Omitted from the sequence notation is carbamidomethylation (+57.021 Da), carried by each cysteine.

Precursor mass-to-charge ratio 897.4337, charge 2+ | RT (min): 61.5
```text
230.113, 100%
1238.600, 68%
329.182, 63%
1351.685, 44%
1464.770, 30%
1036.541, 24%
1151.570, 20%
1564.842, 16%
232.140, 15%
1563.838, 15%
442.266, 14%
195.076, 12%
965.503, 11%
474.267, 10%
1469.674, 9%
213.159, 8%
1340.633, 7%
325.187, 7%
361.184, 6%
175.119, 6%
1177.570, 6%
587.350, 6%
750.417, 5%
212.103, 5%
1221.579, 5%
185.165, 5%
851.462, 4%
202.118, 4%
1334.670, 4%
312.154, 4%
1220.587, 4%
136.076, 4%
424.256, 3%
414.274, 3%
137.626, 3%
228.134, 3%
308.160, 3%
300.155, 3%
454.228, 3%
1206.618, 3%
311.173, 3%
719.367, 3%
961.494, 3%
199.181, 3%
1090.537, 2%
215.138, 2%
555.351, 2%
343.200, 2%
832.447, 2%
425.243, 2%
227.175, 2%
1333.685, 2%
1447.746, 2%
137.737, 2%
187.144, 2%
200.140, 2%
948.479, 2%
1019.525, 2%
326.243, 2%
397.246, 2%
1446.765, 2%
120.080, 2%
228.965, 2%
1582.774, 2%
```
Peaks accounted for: 175.119 (y1), 719.367 (y6), 832.447 (y7), 961.494 (y8), 1090.537 (y9), 1177.570 (y10), 1340.633 (y11), 1469.674 (y12), 212.103 (b2), 325.187 (b3), 454.228 (b4), 195.076 (b2-NH3), 308.160 (b3-NH3), 136.076 (imm(Y))
Leading candidate: NPIEYSEEILEQSSR
Match confidence: 90%
Mods: none; Formula: C76H120N20O30; Calculated monoisotopic mass: 1792.8479 Da; Precursor error: +2.7 ppm; Backbone bonds with an ion: 9 of 14; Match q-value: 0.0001; Measured neutral mass: 1792.853 Da

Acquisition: Sample details: organism: Metallosphaera javensis; material: whole cells; treatment: none (host monoculture). The proteins had been digested by trypsin. The fragmentation method was HCD, and the measurements were made on Orbitrap Exploris 480.